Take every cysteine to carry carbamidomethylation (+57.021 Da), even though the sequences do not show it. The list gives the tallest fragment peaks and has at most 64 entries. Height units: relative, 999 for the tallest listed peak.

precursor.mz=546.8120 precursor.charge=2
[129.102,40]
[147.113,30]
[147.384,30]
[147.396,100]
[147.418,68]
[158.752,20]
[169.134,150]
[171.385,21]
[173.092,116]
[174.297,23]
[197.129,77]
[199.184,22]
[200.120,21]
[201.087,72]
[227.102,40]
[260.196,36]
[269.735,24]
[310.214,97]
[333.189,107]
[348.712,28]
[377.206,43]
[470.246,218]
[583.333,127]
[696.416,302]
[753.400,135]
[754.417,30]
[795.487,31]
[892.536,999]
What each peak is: 892.54 y8 | 696.42 y6 | 470.25 y4 | 169.13 PV-CO internal | 583.33 y5 | 173.09 a2 | 333.19 y3 | 310.21 PVL internal | 197.13 PV internal | 201.09 b2 | 227.10 EP internal | 795.49 y7 | 348.71 y6++
Peptide: AEPVLIHGTR
Conf.: 0.99
Alternative assignments: n/a
PTMs: none
Chemical formula: C48H81N15O14
Calculated mass: 1091.6087 Da
Error: +0.6 ppm
Cleavages seen: 6 of 9
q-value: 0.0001
Protein match: Myotubularin-related protein 9 (LOC113492826, A0A7E5VDH7)
Protein positions: 332-341
Residues the ladder does not order: A1-E2, G8-R10

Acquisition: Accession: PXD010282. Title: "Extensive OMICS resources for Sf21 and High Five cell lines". The study's record names Spodoptera frugiperda and Trichoplusia ni. Experimental condition: strain: High Five; material: cells; extract: tryptic peptides, high pH reversed-phase prefractionated; method: MaxQuant Andromeda peak list, HCD FTMS. Proteins were subjected to digestion with trypsin. Multiply charged fragments may be listed at their singly charged m/z, since the data were charge-deconvoluted.